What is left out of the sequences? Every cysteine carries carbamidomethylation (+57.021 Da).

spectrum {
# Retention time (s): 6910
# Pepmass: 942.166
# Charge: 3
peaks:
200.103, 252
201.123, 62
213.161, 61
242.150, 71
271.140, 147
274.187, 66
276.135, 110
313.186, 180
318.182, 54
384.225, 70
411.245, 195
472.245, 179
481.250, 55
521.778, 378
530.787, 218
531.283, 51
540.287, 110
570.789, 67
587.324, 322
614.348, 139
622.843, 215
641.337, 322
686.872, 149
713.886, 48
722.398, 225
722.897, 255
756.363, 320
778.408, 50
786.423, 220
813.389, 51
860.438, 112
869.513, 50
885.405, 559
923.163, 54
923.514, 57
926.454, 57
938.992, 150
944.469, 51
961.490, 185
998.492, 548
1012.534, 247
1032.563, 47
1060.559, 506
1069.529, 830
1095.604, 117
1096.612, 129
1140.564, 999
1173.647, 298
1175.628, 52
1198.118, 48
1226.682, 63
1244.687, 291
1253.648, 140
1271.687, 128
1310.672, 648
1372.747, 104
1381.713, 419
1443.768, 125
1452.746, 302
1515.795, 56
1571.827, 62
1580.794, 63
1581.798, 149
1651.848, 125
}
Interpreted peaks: y2 +VR (274.187), y3 +H (411.245), y4 +E (540.287), y5 +T (641.337), y6 +D (756.363), y7 +E (885.405), y8 +L (998.492), y9 +A (1069.529), y10 +A (1140.564), y10^2 (570.789), y11 +L (1253.648), y12 +G (1310.672), y13 +A (1381.713), y14 +A (1452.746), y15 +Q (1580.794), y16 +A (1651.848), b7 (860.438), b8 +T (961.490), b8^2 (481.250), b9 +V (1060.559), b9^2 (530.787), b10 +L (1173.647), b10^2 (587.324), b11 +A (1244.687), b11^2 (622.843), b12 +Q (1372.747), b12^2 (686.872), b13 +A (1443.768), b13^2 (722.398), b15 +AG (1571.827), b15^2 (786.423), b8-17 (944.469), b8-18^2 (472.245), b9-18^2 (521.778), b11-18 (1226.682), b13-17^2 (713.886), a9 (1032.563), int(AQ) (200.103), int(TV) (201.123), int(VL) (213.161), int(AGL) (242.150), int(AQA) (271.140), int(LAQ) (313.186), int(LAQA) (384.225), b13^2 M+1 (722.897)
Assignment: TRMPFNLTVLAQAAGLAALEDTEHVR
Probability: 99%
Mods: none
Formula: C123H202N36O38S
Calculated mass: 2823.4701 Da
Backbone bonds with an ion: 18 of 25
Protein match: Histidinol-phosphate aminotransferase (hisC, Q1D556)
Position in protein: 250-275
Residues whose order the peaks leave open: T1-L7, V25-R26

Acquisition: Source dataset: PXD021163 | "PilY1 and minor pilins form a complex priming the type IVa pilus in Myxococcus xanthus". Source organism: Myxococcus xanthus DK 1622. Sample details: strain: DK1622 derivative. Digested with trypsin. Spectra from Q Exactive.